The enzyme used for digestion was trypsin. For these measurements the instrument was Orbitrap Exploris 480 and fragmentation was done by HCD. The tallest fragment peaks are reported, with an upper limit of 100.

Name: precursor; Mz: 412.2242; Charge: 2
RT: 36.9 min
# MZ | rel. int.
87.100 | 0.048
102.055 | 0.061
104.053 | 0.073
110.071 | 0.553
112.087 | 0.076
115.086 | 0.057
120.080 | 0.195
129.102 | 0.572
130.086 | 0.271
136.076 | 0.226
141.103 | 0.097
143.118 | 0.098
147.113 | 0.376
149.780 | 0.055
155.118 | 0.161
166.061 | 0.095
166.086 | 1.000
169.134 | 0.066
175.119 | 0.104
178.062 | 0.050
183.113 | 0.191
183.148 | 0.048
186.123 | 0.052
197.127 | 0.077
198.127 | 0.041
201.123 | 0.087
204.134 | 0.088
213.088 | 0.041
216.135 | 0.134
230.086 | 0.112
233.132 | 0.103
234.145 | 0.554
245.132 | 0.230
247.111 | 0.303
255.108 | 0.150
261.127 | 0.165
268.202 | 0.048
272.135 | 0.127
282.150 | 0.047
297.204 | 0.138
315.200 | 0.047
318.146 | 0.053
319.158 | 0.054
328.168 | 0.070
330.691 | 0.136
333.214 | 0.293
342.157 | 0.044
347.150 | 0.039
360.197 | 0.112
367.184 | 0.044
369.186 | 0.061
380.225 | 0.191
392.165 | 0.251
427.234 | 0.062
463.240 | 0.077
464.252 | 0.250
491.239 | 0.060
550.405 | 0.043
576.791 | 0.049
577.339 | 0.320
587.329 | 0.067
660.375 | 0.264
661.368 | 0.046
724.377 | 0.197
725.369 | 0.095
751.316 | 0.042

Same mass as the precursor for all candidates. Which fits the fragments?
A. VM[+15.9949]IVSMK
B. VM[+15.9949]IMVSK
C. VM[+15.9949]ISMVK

B, namely VM[+15.9949]IMVSK. How many b and y ions match? 6 for A, 9 for B and 6 for C.

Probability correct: 99%
Interpreted peaks: 104.05 = imm. M; 129.10 = y1-H2O; 130.09 = y1-NH3; 147.11 = y1; 183.11 = b2-CH4SO; 216.14 = y2-H2O; 234.15 = y2; 247.11 = b2; 315.20 = y3-H2O; 318.15 = internal MVS; 333.21 = y3; 360.20 = b3; 380.23 = precursor-CH4SO^2; 392.17 = internal M[+15.9949]IM; 427.23 = b4-CH4SO; 463.24 = a4; 464.25 = y4; 491.24 = b4; 577.34 = y5; 660.38 = y6-CH4SO; 724.38 = y6